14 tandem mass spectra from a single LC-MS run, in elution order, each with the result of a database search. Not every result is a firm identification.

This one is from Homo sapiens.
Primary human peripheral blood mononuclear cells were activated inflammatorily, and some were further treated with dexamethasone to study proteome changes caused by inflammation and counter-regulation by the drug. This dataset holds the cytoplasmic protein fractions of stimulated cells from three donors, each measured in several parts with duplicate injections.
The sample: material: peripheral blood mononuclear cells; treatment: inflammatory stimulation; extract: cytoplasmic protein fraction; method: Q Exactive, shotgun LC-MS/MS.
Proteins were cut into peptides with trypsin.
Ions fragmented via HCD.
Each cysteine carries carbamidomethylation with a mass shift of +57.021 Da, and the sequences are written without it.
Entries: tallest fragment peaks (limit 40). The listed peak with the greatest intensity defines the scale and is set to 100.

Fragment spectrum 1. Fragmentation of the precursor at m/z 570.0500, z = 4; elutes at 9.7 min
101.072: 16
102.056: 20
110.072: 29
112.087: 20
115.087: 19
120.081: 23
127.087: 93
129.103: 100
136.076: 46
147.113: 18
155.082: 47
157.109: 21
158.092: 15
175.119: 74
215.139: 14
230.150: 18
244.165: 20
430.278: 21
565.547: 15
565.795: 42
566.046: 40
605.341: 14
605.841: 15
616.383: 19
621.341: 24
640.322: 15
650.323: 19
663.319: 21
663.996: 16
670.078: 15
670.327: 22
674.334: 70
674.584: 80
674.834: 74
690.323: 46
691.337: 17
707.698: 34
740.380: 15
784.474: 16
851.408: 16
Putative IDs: {"RPGAAASGERDDRGPPASVAALR": "highly likely"}
Elemental formula: C93H157N35O32
Ion assignments:
101.072: 16 <none>
102.056: 20 <imm. E>
110.072: 29 <none>
112.087: 20 <imm. R-NH3>
115.087: 19 <none>
120.081: 23 <none>
127.087: 93 <none>
129.103: 100 <none>
136.076: 46 <none>
147.113: 18 <none>
155.082: 47 <none>
157.109: 21 <y1-H2O>
158.092: 15 <y1-NH3>
175.119: 74 <y1>
215.139: 14 <none>
230.150: 18 <none>
244.165: 20 <none>
430.278: 21 <y4>
565.547: 15 <p-H2O^4+>
565.795: 42 <p-NH3^4+>
566.046: 40 <p-NH3^4+ isotope>
605.341: 14 <y12^2+>
605.841: 15 <y12^2+ isotope>
616.383: 19 <y6>
621.341: 24 <none>
640.322: 15 <b20^3+>
650.323: 19 <none>
663.319: 21 <none>
663.996: 16 <b21^3+>
670.078: 15 <none>
670.327: 22 <b13^2+>
674.334: 70 <none>
674.584: 80 <none>
674.834: 74 <none>
690.323: 46 <b14-NH3^2+>
691.337: 17 <none>
707.698: 34 <y22^3+>
740.380: 15 <none>
784.474: 16 <y8>
851.408: 16 <none>

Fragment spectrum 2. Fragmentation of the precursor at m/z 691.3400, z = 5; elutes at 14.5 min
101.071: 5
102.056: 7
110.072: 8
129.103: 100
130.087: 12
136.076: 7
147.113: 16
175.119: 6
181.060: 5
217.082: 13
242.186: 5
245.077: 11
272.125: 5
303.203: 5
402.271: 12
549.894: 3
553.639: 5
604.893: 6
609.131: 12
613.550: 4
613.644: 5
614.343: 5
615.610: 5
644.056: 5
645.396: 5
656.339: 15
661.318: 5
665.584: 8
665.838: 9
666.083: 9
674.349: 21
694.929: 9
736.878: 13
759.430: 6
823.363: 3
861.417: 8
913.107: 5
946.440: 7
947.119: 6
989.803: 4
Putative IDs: {"LKDEETNEDSGRDLKPHEDQQDINKDVGVK isolated at M+1": "about even"}
Ion assignments:
101.071: 5 <imm. Q>
102.056: 7 <imm. E>
110.072: 8 <imm. H>
129.103: 100 <y1-H2O>
130.087: 12 <y1-NH3>
136.076: 7 <none>
147.113: 16 <y1>
175.119: 6 <none>
181.060: 5 <none>
217.082: 13 <none>
242.186: 5 <b2>
245.077: 11 <none>
272.125: 5 <none>
303.203: 5 <y3>
402.271: 12 <y4>
549.894: 3 <none>
553.639: 5 <none>
604.893: 6 <none>
609.131: 12 <none>
613.550: 4 <none>
613.644: 5 <none>
614.343: 5 <none>
615.610: 5 <none>
644.056: 5 <none>
645.396: 5 <y6>
656.339: 15 <none>
661.318: 5 <none>
665.584: 8 <none>
665.838: 9 <none>
666.083: 9 <none>
674.349: 21 <none>
694.929: 9 <none>
736.878: 13 <none>
759.430: 6 <y7>
823.363: 3 <none>
861.417: 8 <y15^2+>
913.107: 5 <none>
946.440: 7 <none>
947.119: 6 <none>
989.803: 4 <none>

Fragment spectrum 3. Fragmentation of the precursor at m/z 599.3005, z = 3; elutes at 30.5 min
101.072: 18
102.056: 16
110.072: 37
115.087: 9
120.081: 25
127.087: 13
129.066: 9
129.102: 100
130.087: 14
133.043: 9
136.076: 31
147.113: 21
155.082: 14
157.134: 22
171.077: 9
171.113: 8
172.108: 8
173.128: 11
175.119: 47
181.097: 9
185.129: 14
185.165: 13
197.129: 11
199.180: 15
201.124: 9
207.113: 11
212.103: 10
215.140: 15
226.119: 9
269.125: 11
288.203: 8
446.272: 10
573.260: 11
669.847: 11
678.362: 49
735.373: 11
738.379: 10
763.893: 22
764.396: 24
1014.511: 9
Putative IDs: {"DGPGNPLRHNYEGTLR": "highly likely"}
Elemental formula: C76H118N26O25
Ion assignments:
101.072: 18 <none>
102.056: 16 <imm. E>
110.072: 37 <imm. H>
115.087: 9 <none>
120.081: 25 <none>
127.087: 13 <none>
129.066: 9 <none>
129.102: 100 <none>
130.087: 14 <none>
133.043: 9 <none>
136.076: 31 <imm. Y>
147.113: 21 <none>
155.082: 14 <none>
157.134: 22 <none>
171.077: 9 <none>
171.113: 8 <none>
172.108: 8 <none>
173.128: 11 <none>
175.119: 47 <y1>
181.097: 9 <none>
185.129: 14 <none>
185.165: 13 <none>
197.129: 11 <none>
199.180: 15 <none>
201.124: 9 <none>
207.113: 11 <none>
212.103: 10 <int. GPG>
215.140: 15 <none>
226.119: 9 <none>
269.125: 11 <int. PGN>
288.203: 8 <y2>
446.272: 10 <y4>
573.260: 11 <none>
669.847: 11 <y11-NH3^2+>
678.362: 49 <y11^2+>
735.373: 11 <none>
738.379: 10 <y6>
763.893: 22 <y13^2+>
764.396: 24 <y13^2+ isotope>
1014.511: 9 <none>

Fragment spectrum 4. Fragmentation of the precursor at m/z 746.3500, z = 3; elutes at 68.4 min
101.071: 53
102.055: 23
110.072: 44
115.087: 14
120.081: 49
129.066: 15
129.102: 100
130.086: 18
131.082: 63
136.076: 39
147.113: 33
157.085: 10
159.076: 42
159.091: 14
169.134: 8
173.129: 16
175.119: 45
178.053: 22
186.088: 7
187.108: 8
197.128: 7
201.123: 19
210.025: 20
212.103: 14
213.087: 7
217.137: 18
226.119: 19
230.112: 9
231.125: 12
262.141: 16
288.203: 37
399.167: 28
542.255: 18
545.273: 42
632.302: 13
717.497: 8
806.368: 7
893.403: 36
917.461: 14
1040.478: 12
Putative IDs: {"SAQ(+0.98)ETVKHSDLFSSSSPWDK": "about even", "SAQETVKHSDLFSSSSPWDK isolated at M+1": "less likely"}
Ion assignments for the first candidate:
101.071: 53 <none>
102.055: 23 <imm. E>
110.072: 44 <imm. H>
115.087: 14 <none>
120.081: 49 <imm. F>
129.066: 15 <none>
129.102: 100 <y1-H2O>
130.086: 18 <y1-NH3>
131.082: 63 <a2>
136.076: 39 <none>
147.113: 33 <y1>
157.085: 10 <none>
159.076: 42 <b2>
159.091: 14 <imm. W>
169.134: 8 <none>
173.129: 16 <none>
175.119: 45 <none>
178.053: 22 <none>
186.088: 7 <none>
187.108: 8 <none>
197.128: 7 <none>
201.123: 19 <none>
210.025: 20 <none>
212.103: 14 <none>
213.087: 7 <none>
217.137: 18 <none>
226.119: 19 <none>
230.112: 9 <none>
231.125: 12 <none>
262.141: 16 <y2>
288.203: 37 <none>
399.167: 28 <int. PWD>
542.255: 18 <none>
545.273: 42 <y4>
632.302: 13 <y5>
717.497: 8 <none>
806.368: 7 <y7>
893.403: 36 <y8>
917.461: 14 <none>
1040.478: 12 <y9>

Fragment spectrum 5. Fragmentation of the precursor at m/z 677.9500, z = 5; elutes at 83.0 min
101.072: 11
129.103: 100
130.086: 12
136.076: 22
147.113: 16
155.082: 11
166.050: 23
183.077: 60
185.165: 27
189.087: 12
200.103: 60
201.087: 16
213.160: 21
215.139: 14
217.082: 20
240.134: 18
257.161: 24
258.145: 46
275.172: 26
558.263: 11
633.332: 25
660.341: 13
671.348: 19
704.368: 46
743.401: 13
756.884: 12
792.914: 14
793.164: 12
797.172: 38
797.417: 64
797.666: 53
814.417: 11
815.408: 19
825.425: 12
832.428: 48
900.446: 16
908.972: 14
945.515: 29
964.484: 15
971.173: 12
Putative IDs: {"AQSEAEKLAKERQ(+0.98)EAEEAKEALLQASRDQK": "more likely than not", "AQSEAEKLAKERQEAEEAKEALLQASRDQK isolated at M+1": "less likely"}
Ion assignments for the first candidate:
101.072: 11 <imm. Q>
129.103: 100 <y1-H2O>
130.086: 12 <y1-NH3>
136.076: 22 <none>
147.113: 16 <y1>
155.082: 11 <none>
166.050: 23 <none>
183.077: 60 <b2-NH3>
185.165: 27 <none>
189.087: 12 <int. SE-CO>
200.103: 60 <b2>
201.087: 16 <int. EA>
213.160: 21 <none>
215.139: 14 <none>
217.082: 20 <int. SE>
240.134: 18 <none>
257.161: 24 <y2-H2O>
258.145: 46 <y2-NH3>
275.172: 26 <y2>
558.263: 11 <none>
633.332: 25 <y5>
660.341: 13 <none>
671.348: 19 <none>
704.368: 46 <y6>
743.401: 13 <none>
756.884: 12 <none>
792.914: 14 <none>
793.164: 12 <none>
797.172: 38 <none>
797.417: 64 <none>
797.666: 53 <none>
814.417: 11 <b22^3+>
815.408: 19 <y7-NH3>
825.425: 12 <none>
832.428: 48 <y7>
900.446: 16 <b16^2+>
908.972: 14 <none>
945.515: 29 <y8>
964.484: 15 <none>
971.173: 12 <none>

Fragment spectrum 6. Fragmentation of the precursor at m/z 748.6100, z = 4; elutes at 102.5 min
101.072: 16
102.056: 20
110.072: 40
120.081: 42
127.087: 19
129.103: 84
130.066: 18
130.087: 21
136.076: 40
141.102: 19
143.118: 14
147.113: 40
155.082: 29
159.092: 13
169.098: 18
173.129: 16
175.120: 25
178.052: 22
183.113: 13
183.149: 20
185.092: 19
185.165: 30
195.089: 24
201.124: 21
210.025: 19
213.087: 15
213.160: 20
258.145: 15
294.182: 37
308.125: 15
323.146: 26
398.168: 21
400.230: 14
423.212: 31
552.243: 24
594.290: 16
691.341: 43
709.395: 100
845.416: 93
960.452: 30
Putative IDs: {"GHQVHKSWPLSISDSDSGLDPGPGAGDFK": "highly likely"}
Elemental formula: C131H195N37O44
Ion assignments:
101.072: 16 <imm. Q>
102.056: 20 <none>
110.072: 40 <imm. H>
120.081: 42 <imm. F>
127.087: 19 <none>
129.103: 84 <y1-H2O>
130.066: 18 <none>
130.087: 21 <y1-NH3>
136.076: 40 <none>
141.102: 19 <none>
143.118: 14 <none>
147.113: 40 <y1>
155.082: 29 <none>
159.092: 13 <imm. W>
169.098: 18 <none>
173.129: 16 <none>
175.120: 25 <none>
178.052: 22 <none>
183.113: 13 <none>
183.149: 20 <none>
185.092: 19 <none>
185.165: 30 <none>
195.089: 24 <b2>
201.124: 21 <none>
210.025: 19 <none>
213.087: 15 <none>
213.160: 20 <none>
258.145: 15 <int. SGL>
294.182: 37 <y2>
308.125: 15 <none>
323.146: 26 <b3>
398.168: 21 <int. PGAGD>
400.230: 14 <none>
423.212: 31 <y9^2+>
552.243: 24 <none>
594.290: 16 <y6>
691.341: 43 <y7>
709.395: 100 <none>
845.416: 93 <y9>
960.452: 30 <y10>

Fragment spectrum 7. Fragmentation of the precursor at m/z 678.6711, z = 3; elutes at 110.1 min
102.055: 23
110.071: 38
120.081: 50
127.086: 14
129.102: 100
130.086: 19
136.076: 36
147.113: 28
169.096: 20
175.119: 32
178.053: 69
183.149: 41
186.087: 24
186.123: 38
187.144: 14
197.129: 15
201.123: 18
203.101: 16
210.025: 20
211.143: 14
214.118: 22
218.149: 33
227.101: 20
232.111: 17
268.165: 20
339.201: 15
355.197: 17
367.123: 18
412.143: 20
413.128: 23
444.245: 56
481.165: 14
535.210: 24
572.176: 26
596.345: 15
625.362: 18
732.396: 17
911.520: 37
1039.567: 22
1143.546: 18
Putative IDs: {"(-17.03)-QDANCVNPLGAPEKLPEAK": "highly likely"}
Elemental formula: C87H140N24O30S
Ion assignments:
102.055: 23 <imm. E>
110.071: 38 <none>
120.081: 50 <none>
127.086: 14 <none>
129.102: 100 <y1-H2O>
130.086: 19 <y1-NH3>
136.076: 36 <none>
147.113: 28 <y1>
169.096: 20 <none>
175.119: 32 <none>
178.053: 69 <none>
183.149: 41 <none>
186.087: 24 <none>
186.123: 38 <none>
187.144: 14 <none>
197.129: 15 <none>
201.123: 18 <y2-NH3>
203.101: 16 <none>
210.025: 20 <none>
211.143: 14 <none>
214.118: 22 <none>
218.149: 33 <y2>
227.101: 20 <none>
232.111: 17 <none>
268.165: 20 <int. PLG>
339.201: 15 <int. PLGA>
355.197: 17 <int. PEK>
367.123: 18 <none>
412.143: 20 <b4>
413.128: 23 <none>
444.245: 56 <y4>
481.165: 14 <none>
535.210: 24 <none>
572.176: 26 <b5>
596.345: 15 <none>
625.362: 18 <y12^2+>
732.396: 17 <none>
911.520: 37 <y8>
1039.567: 22 <y10>
1143.546: 18 <none>

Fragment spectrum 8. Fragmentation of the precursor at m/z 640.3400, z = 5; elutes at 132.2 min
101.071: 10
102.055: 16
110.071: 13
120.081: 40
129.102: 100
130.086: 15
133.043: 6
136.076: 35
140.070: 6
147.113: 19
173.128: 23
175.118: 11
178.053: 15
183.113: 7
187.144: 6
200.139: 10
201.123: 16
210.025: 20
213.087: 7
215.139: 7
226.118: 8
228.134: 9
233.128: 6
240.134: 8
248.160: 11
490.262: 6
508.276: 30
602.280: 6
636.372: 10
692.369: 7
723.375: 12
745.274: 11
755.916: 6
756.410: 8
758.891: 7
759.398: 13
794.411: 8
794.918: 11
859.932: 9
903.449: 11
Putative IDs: {"ETEKDCLNLDKNLIKYDLQNLKPYTK isolated at M+1": "about even"}
Ion assignments:
101.071: 10 <imm. Q>
102.055: 16 <a1>
110.071: 13 <none>
120.081: 40 <none>
129.102: 100 <y1-H2O>
130.086: 15 <y1-NH3>
133.043: 6 <imm. C(cam)>
136.076: 35 <imm. Y>
140.070: 6 <none>
147.113: 19 <y1>
173.128: 23 <none>
175.118: 11 <none>
178.053: 15 <none>
183.113: 7 <none>
187.144: 6 <none>
200.139: 10 <none>
201.123: 16 <none>
210.025: 20 <none>
213.087: 7 <b2-H2O>
215.139: 7 <none>
226.118: 8 <none>
228.134: 9 <none>
233.128: 6 <none>
240.134: 8 <none>
248.160: 11 <y2>
490.262: 6 <y4-H2O>
508.276: 30 <y4>
602.280: 6 <none>
636.372: 10 <y5>
692.369: 7 <none>
723.375: 12 <none>
745.274: 11 <b6-H2O>
755.916: 6 <y12^2+>
756.410: 8 <none>
758.891: 7 <none>
759.398: 13 <none>
794.411: 8 <none>
794.918: 11 <none>
859.932: 9 <none>
903.449: 11 <none>

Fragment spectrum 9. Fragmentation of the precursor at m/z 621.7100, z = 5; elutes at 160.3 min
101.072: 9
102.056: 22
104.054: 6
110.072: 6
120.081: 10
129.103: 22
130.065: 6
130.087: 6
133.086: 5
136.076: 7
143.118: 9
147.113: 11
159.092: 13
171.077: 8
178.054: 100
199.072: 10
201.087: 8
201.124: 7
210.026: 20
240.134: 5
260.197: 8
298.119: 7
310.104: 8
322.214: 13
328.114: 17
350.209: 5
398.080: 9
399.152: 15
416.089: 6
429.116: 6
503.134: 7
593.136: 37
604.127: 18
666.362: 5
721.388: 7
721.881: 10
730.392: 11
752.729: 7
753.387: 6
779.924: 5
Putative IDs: {"ESEAVEWQ(+0.98)QKAQMVQEDLEKTRAELK": "less likely", "ESEAVEWQQ(+0.98)KAQMVQEDLEKTRAELK": "less likely", "ESEAVEWQQKAQ(+0.98)MVQEDLEKTRAELK": "less likely", "ESEAVEWQQKAQMVQEDLEKTRAELK isolated at M+1": "less likely"}
Ion assignments for the first candidate:
101.072: 9 <imm. Q>
102.056: 22 <a1>
104.054: 6 <imm. M>
110.072: 6 <none>
120.081: 10 <none>
129.103: 22 <y1-H2O>
130.065: 6 <none>
130.087: 6 <y1-NH3>
133.086: 5 <none>
136.076: 7 <none>
143.118: 9 <none>
147.113: 11 <y1>
159.092: 13 <imm. W>
171.077: 8 <none>
178.054: 100 <none>
199.072: 10 <b2-H2O>
201.087: 8 <none>
201.124: 7 <none>
210.026: 20 <none>
240.134: 5 <none>
260.197: 8 <y2>
298.119: 7 <none>
310.104: 8 <none>
322.214: 13 <none>
328.114: 17 <b3-H2O>
350.209: 5 <y6-H2O^2+>
398.080: 9 <none>
399.152: 15 <b4-H2O>
416.089: 6 <none>
429.116: 6 <none>
503.134: 7 <none>
593.136: 37 <none>
604.127: 18 <none>
666.362: 5 <y11^2+>
721.388: 7 <y12-H2O^2+>
721.881: 10 <y12-NH3^2+>
730.392: 11 <y12^2+>
752.729: 7 <none>
753.387: 6 <none>
779.924: 5 <y13^2+>

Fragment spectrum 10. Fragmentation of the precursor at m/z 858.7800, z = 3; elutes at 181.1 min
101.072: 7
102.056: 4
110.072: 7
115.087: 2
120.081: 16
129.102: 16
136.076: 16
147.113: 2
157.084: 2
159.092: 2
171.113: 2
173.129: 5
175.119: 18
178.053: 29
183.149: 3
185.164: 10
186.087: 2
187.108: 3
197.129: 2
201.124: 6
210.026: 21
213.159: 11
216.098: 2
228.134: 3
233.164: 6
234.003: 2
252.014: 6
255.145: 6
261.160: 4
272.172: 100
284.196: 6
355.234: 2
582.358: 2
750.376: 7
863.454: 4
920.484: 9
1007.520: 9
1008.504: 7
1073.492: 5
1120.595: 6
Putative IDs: {"VLAAGGLGQGGGGGQSSVLSGISLYDPR isolated at M+1": "more likely than not", "VLAAGGLGQGGGGGQ(+0.98)SSVLSGISLYDPR": "less likely", "VLAAGGLGQ(+0.98)GGGGGQSSVLSGISLYDPR": "less likely"}
Ion assignments for the first candidate:
101.072: 7 <imm. Q>
102.056: 4 <none>
110.072: 7 <none>
115.087: 2 <none>
120.081: 16 <none>
129.102: 16 <none>
136.076: 16 <imm. Y>
147.113: 2 <none>
157.084: 2 <none>
159.092: 2 <none>
171.113: 2 <int. GL>
173.129: 5 <int. LS-CO>
175.119: 18 <y1>
178.053: 29 <none>
183.149: 3 <none>
185.164: 10 <a2>
186.087: 2 <int. GQ>
187.108: 3 <int. SV>
197.129: 2 <none>
201.124: 6 <int. LS>
210.026: 21 <none>
213.159: 11 <b2>
216.098: 2 <int. QS>
228.134: 3 <int. GGL>
233.164: 6 <none>
234.003: 2 <none>
252.014: 6 <none>
255.145: 6 <y2-NH3>
261.160: 4 <none>
272.172: 100 <y2>
284.196: 6 <b3>
355.234: 2 <b4>
582.358: 2 <b7>
750.376: 7 <y6>
863.454: 4 <y7>
920.484: 9 <y8>
1007.520: 9 <y9>
1008.504: 7 <none>
1073.492: 5 <none>
1120.595: 6 <y10>

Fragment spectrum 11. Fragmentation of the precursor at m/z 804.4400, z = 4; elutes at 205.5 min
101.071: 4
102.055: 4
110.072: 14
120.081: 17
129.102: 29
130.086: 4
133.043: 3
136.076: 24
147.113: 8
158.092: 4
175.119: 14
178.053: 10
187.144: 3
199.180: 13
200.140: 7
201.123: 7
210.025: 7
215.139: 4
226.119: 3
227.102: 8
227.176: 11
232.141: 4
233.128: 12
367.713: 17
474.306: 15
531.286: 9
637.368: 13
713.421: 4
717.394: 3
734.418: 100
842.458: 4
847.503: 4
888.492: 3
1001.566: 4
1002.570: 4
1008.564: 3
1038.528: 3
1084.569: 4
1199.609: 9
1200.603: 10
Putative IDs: {"LLTEKQEELDPESELGKNLSLIPYSLVR isolated at M+1": "more likely than not", "LLTEKQEELDPESELGKN(+0.98)LSLIPYSLVR": "less likely"}
Ion assignments for the first candidate:
101.071: 4 <imm. Q>
102.055: 4 <imm. E>
110.072: 14 <none>
120.081: 17 <none>
129.102: 29 <none>
130.086: 4 <none>
133.043: 3 <none>
136.076: 24 <imm. Y>
147.113: 8 <none>
158.092: 4 <y1-NH3>
175.119: 14 <y1>
178.053: 10 <none>
187.144: 3 <int. LT-CO>
199.180: 13 <a2>
200.140: 7 <none>
201.123: 7 <int. LS>
210.025: 7 <none>
215.139: 4 <int. LT>
226.119: 3 <none>
227.102: 8 <int. PE>
227.176: 11 <b2>
232.141: 4 <none>
233.128: 12 <none>
367.713: 17 <y6^2+>
474.306: 15 <y4>
531.286: 9 <none>
637.368: 13 <y5>
713.421: 4 <b6>
717.394: 3 <y6-NH3>
734.418: 100 <y6>
842.458: 4 <b7>
847.503: 4 <y7>
888.492: 3 <none>
1001.566: 4 <none>
1002.570: 4 <none>
1008.564: 3 <none>
1038.528: 3 <none>
1084.569: 4 <none>
1199.609: 9 <b10>
1200.603: 10 <b10 isotope>

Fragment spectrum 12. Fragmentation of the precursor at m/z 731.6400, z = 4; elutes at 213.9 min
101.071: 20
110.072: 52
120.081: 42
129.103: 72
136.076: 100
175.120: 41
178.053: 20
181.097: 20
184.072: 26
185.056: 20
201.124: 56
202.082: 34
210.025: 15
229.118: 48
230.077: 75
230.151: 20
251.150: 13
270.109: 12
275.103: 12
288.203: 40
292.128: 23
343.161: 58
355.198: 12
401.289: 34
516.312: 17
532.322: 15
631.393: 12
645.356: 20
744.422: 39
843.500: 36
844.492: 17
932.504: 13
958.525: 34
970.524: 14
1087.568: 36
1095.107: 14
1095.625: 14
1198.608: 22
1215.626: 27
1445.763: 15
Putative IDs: {"NDLYQ(+0.98)TPLHLAVITKQEDVVEDLLR": "more likely than not", "NDLYQTPLHLAVITKQ(+0.98)EDVVEDLLR": "less likely", "NDLYQTPLHLAVITKQEDVVEDLLR isolated at M+1": "less likely"}
Ion assignments for the first candidate:
101.071: 20 <imm. Q>
110.072: 52 <imm. H>
120.081: 42 <none>
129.103: 72 <none>
136.076: 100 <imm. Y>
175.120: 41 <y1>
178.053: 20 <none>
181.097: 20 <none>
184.072: 26 <none>
185.056: 20 <none>
201.124: 56 <int. DL-CO>
202.082: 34 <a2>
210.025: 15 <none>
229.118: 48 <int. DL>
230.077: 75 <b2>
230.151: 20 <int. TK>
251.150: 13 <int. LH>
270.109: 12 <none>
275.103: 12 <none>
288.203: 40 <y2>
292.128: 23 <none>
343.161: 58 <b3>
355.198: 12 <none>
401.289: 34 <y3>
516.312: 17 <y4>
532.322: 15 <int. PLHLA>
631.393: 12 <int. PLHLAV>
645.356: 20 <y5>
744.422: 39 <y6>
843.500: 36 <y7>
844.492: 17 <none>
932.504: 13 <none>
958.525: 34 <y8>
970.524: 14 <none>
1087.568: 36 <y9>
1095.107: 14 <none>
1095.625: 14 <none>
1198.608: 22 <y10-NH3>
1215.626: 27 <y10>
1445.763: 15 <none>

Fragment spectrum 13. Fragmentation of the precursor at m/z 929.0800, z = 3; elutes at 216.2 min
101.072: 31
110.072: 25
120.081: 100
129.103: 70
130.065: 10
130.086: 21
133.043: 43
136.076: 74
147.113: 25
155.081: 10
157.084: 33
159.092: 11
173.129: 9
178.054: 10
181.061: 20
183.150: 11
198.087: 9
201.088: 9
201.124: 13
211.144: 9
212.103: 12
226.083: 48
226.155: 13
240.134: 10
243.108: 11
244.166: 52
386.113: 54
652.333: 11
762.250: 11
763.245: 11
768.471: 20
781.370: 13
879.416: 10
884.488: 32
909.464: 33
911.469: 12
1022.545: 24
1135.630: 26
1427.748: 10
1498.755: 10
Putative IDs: {"QNCFDDFQCAAEYLIKEGYTSPK isolated at M+1": "more likely than not", "QNCFDDFQ(+0.98)CAAEYLIKEGYTSPK": "less likely"}
Ion assignments for the first candidate:
101.072: 31 <a1>
110.072: 25 <none>
120.081: 100 <imm. F>
129.103: 70 <y1-H2O>
130.065: 10 <none>
130.086: 21 <y1-NH3>
133.043: 43 <imm. C(cam)>
136.076: 74 <imm. Y>
147.113: 25 <y1>
155.081: 10 <none>
157.084: 33 <none>
159.092: 11 <none>
173.129: 9 <none>
178.054: 10 <none>
181.061: 20 <none>
183.150: 11 <none>
198.087: 9 <none>
201.088: 9 <int. AE>
201.124: 13 <none>
211.144: 9 <none>
212.103: 12 <none>
226.083: 48 <b2-NH3>
226.155: 13 <y2-H2O>
240.134: 10 <none>
243.108: 11 <b2>
244.166: 52 <y2>
386.113: 54 <b3-NH3>
652.333: 11 <y6>
762.250: 11 <b6-H2O>
763.245: 11 <b6-NH3>
768.471: 20 <none>
781.370: 13 <y7>
879.416: 10 <none>
884.488: 32 <none>
909.464: 33 <y8>
911.469: 12 <none>
1022.545: 24 <y9>
1135.630: 26 <y10>
1427.748: 10 <y12>
1498.755: 10 <y13>

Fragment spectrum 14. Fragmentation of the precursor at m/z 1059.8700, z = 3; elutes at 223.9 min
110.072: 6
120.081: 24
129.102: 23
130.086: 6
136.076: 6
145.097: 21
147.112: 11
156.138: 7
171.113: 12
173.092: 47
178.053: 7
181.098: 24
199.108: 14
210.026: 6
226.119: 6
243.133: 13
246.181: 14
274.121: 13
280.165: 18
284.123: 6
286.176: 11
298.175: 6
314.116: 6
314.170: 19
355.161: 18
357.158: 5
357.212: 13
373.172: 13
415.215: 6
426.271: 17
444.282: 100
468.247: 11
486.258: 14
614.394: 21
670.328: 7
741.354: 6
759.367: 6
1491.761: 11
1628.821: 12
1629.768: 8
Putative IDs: {"TAIEAMAAVFGGTQSLHTNSFDEALGLPTVK isolated at M+1": "highly likely"}
Elemental formula: C140H222N36O46S
Ion assignments:
110.072: 6 <imm. H>
120.081: 24 <imm. F>
129.102: 23 <y1-H2O>
130.086: 6 <y1-NH3>
136.076: 6 <none>
145.097: 21 <a2>
147.112: 11 <y1>
156.138: 7 <none>
171.113: 12 <int. AV>
173.092: 47 <b2>
178.053: 7 <none>
181.098: 24 <int. PT-H2O>
199.108: 14 <int. PT>
210.026: 6 <none>
226.119: 6 <none>
243.133: 13 <int. IE>
246.181: 14 <y2>
274.121: 13 <int. AMA>
280.165: 18 <int. PTV-H2O>
284.123: 6 <none>
286.176: 11 <b3>
298.175: 6 <int. PTV>
314.116: 6 <none>
314.170: 19 <int. AIE>
355.161: 18 <none>
357.158: 5 <none>
357.212: 13 <none>
373.172: 13 <none>
415.215: 6 <b4>
426.271: 17 <y4-H2O>
444.282: 100 <y4>
468.247: 11 <b5-H2O>
486.258: 14 <b5>
614.394: 21 <y6>
670.328: 7 <b7-H2O>
741.354: 6 <b8-H2O>
759.367: 6 <b8>
1491.761: 11 <y14>
1628.821: 12 <y15>
1629.768: 8 <none>